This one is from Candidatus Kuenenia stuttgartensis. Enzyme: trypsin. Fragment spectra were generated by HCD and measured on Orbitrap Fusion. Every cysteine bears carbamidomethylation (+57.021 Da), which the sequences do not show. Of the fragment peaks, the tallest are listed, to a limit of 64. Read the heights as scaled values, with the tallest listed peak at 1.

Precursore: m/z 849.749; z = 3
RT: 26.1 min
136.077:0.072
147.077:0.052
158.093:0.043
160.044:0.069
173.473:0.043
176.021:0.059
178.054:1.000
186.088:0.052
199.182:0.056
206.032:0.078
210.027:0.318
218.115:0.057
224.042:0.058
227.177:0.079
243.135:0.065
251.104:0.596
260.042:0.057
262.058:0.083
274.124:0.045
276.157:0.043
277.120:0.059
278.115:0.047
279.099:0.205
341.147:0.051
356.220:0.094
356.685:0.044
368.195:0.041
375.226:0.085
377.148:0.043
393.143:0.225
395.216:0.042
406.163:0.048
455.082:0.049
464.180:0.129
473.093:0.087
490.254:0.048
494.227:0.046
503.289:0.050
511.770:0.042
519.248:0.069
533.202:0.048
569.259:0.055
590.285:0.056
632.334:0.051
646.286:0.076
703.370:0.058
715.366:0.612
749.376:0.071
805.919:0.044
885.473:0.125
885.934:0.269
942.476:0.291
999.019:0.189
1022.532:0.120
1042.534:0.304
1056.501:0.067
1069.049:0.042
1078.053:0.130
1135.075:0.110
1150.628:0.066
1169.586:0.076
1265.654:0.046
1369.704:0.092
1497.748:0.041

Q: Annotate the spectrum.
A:
276.157	y2 +EK
375.226	y3 +V
490.254	y4 +D
715.366	y6 +PQ
885.473	y8 +GI
1022.532	y9 +H
511.770	y9^2
1150.628	y10 +K
1265.654	y11 +D
1497.748	y13 +TM
749.376	y13^2
805.919	y14^2 +L
885.934	y15^2 +C
942.476	y16^2 +I
999.019	y17^2 +L
1042.534	y18^2 +S
1078.053	y19^2 +A
1135.075	y20^2 +N
279.099	b2 +DY
393.143	b3 +N
464.180	b4 +A
1069.049	y19-H2O^2
533.202	b5-H2O
646.286	b6-H2O
251.104	a2
158.093	internal NA-CO
186.088	internal NA
199.182	internal LI-CO
227.177	internal LI
274.124	internal IC
278.115	internal YN
341.147	internal PQD
569.259	internal PQDVE
136.077	immonium Y

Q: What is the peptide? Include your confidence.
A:
1. DYNASLICLTMDKHGIPQDVEK | 99%